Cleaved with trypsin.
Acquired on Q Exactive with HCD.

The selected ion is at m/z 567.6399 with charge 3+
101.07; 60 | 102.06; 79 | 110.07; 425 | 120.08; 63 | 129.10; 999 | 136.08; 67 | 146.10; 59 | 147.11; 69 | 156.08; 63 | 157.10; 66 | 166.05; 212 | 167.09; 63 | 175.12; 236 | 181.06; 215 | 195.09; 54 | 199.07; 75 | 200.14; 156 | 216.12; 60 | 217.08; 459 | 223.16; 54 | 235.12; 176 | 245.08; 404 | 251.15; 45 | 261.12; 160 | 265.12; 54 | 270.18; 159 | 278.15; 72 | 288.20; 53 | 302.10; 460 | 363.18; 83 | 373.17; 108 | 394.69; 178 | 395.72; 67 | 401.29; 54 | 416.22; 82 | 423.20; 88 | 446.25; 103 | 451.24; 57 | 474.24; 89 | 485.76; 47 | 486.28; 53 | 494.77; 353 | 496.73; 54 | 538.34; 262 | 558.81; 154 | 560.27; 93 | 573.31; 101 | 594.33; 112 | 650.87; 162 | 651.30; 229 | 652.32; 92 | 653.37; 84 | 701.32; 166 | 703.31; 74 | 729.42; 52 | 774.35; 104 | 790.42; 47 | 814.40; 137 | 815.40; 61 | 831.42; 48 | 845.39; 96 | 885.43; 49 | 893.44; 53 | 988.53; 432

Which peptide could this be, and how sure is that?
DEGVLAKPTHDHIIR (99%)

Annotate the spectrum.
175.12 y1, 288.20 y2, 401.29 y3, 538.34 y4, 653.37 y5, 790.42 y6, 395.72 y6^2, 446.25 y7^2, 988.53 y8, 494.77 y8^2, 558.81 y9^2, 594.33 y10^2, 650.87 y11^2, 486.28 y13^3, 245.08 b2, 302.10 b3, 485.76 y8-H2O^2, 217.08 a2, 129.10 int. GV-CO, 157.10 int. GV, 200.14 int. AK, 223.16 int. HI-CO, 251.15 int. HI, 270.18 int. GVL, 102.06 E immonium, 110.07 H immonium